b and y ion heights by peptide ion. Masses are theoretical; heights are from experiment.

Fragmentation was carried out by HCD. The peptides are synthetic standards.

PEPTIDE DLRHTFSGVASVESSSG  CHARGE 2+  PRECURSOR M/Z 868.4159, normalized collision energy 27
163.071 16 y2
229.118 6 b2
250.103 8 y3
337.135 11 y4
385.219 10 b3
457.728 11 b8^2
466.178 19 y5
507.262 23 b9^2
522.278 11 b4
542.780 36 b10^2
565.246 11 y6
586.296 58 b11^2
623.326 11 b5
635.831 19 b12^2
700.352 100 b13^2
743.868 39 b14^2
770.394 19 b6
787.384 13 b15^2
810.902 10 y16^2
822.384 15 y9
830.900 10 b16^2
857.426 10 b7
879.405 6 y10
914.448 8 b8
1013.516 50 b9
1084.553 42 b10
1171.585 22 b11
1270.654 41 b12
1399.696 22 b13

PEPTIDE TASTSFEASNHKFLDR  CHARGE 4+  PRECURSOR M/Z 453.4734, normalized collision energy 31
173.092 29 b2
175.119 49 y1
260.124 4 b3
290.146 6 y2
363.193 3 y9^3
403.230 15 y3
408.230 24 y6^2
448.204 4 b5
455.230 2 y11^3
465.251 8 y7^2
508.767 34 y8^2
544.286 100 y9^2
550.298 50 y4
608.807 65 y10^2
678.393 39 y5
682.341 31 y11^2
725.857 40 y12^2
776.381 4 y13^2
815.452 10 y6
929.495 3 y7
1016.527 4 y8
1087.564 3 y9

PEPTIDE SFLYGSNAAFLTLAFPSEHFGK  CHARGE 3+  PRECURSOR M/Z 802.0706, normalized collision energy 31
235.108 100 b2
348.192 32 b3
401.198 24 y7^2
488.262 15 y4
801.389 89 y7
948.457 56 y8
1019.495 41 y9
1029.010 13 y19^2
1132.579 19 y10
1233.626 40 y11
1346.710 25 y12
1493.779 16 y13
1564.816 13 y14

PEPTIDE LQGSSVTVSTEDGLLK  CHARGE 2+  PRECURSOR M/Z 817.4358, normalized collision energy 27
147.113 4 y1
242.150 60 b2
260.197 7 y2
299.171 14 b3
373.281 1 y3
386.203 7 b4
430.302 17 y4
473.235 3 b5
545.329 9 y5
572.304 8 b6
673.352 3 b7
674.372 6 y6
696.864 2 y14^2
760.894 9 y15^2
772.420 4 b8
775.420 13 y7
859.452 1 b9
862.452 67 y8
961.520 35 y9
1062.568 91 y10
1161.636 27 y11
1248.668 28 y12
1335.700 14 y13
1392.722 100 y14
1520.780 1 y15

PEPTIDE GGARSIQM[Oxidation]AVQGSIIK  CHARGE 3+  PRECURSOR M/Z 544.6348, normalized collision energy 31
115.050 1 b2
147.113 20 y1
186.087 3 b3
260.197 16 y2
271.656 4 b6^2
323.200 3 y6^2
335.685 25 b7^2
342.188 5 b4
372.734 7 y7^2
373.281 4 y3
409.203 78 b8^2
429.220 6 b5
444.721 46 b9^2
460.313 5 y4
481.771 4 y9^2
494.256 4 b10^2
517.334 46 y5
542.305 34 b6
545.800 2 y10^2
558.285 2 b11^2
586.796 2 b12^2
645.393 100 y6
645.858 1 y12^2
670.363 56 b7
723.909 2 y13^2
744.461 57 y7
759.427 3 y14^2
815.499 40 y8
817.398 14 b8
888.436 40 b9
962.534 13 y9
987.504 9 b10

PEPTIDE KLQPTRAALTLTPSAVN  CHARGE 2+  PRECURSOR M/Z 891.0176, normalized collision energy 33
133.061 33 y1
232.129 22 y2
242.186 6 b2
303.166 7 y3
370.245 22 b3
390.198 4 y4
487.251 100 y5
490.306 7 b9^2
540.830 23 b10^2
597.372 35 b11^2
647.896 82 b12^2
696.422 10 b13^2
739.938 26 b14^2
775.457 31 b15^2
824.991 21 b16^2
866.521 9 b8
979.605 17 b9
1080.652 15 b10
1193.736 26 b11
1294.784 60 b12
1411.790 10 y14
1478.869 3 b14

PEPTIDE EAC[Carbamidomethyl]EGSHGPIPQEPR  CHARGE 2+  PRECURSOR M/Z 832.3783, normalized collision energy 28
272.172 57 y2
401.214 10 y3
515.775 14 y9^2
559.291 3 y10^2
587.802 15 y11^2
626.326 100 y5
634.214 3 b6
652.323 8 y12^2
732.338 24 y13^2
767.857 13 y14^2
771.273 22 b7
828.294 14 b8
836.462 22 y7
893.484 64 y8
1030.543 19 y9
1038.431 59 b10
1174.596 10 y11
1263.542 4 b12
1303.639 3 y12
1392.585 17 b13

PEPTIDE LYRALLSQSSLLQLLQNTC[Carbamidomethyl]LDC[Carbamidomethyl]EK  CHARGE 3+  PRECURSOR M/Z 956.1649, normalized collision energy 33
147.113 12 y1
276.155 12 y2
433.256 13 b3
436.186 69 y3
473.279 21 b8^2
504.293 13 b4
516.795 12 b9^2
551.213 81 y4
560.311 19 b10^2
584.242 5 y9^2
616.854 27 b11^2
617.377 43 b5
664.297 40 y5
673.396 20 b12^2
730.461 59 b6
737.425 26 b13^2
793.967 37 b14^2
817.493 24 b7
824.328 67 y6
925.375 64 y7
945.552 33 b8
1032.584 17 b9
1039.418 100 y8
1119.616 58 b10
1167.477 70 y9
1232.700 82 b11
1280.561 81 y10
1345.784 59 b12
1393.645 37 y11
1473.842 38 b13
1521.704 16 y12
1586.927 17 b14
1634.788 5 y13
1700.010 13 b15

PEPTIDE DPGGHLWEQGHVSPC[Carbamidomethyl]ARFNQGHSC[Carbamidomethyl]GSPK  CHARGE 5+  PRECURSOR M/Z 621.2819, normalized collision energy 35
147.113 33 y1
213.087 18 b2
244.166 100 y2
270.108 11 b3
318.145 4 y6^2
331.198 7 y3
386.674 8 y7^2
388.219 12 y4
464.189 11 b5
479.214 7 y9^2
548.250 26 y5
568.256 23 y15^3
577.273 28 b6
597.267 15 y16^3
607.771 8 b11^2
630.290 13 y17^3
635.282 61 y6
657.305 8 b12^2
723.339 17 y13^2
763.352 6 b7
772.341 8 y7
803.354 13 y14^2
829.362 13 y8
829.362 13 b15^2
851.880 38 y15^2
852.384 38 b23^3
880.405 7 y23^3
892.395 9 b8
895.396 51 y16^2
944.931 23 y17^2
1013.460 9 y18^2

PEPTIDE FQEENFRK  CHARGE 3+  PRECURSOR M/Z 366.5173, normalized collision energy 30
147.113 75 y1
225.645 11 y3^2
276.134 24 b2
282.666 36 y4^2
303.214 44 y2
347.188 25 y5^2
405.177 9 b3
411.709 42 y6^2
450.282 91 y3
475.738 18 y7^2
564.325 100 y4
693.368 67 y5
822.410 21 y6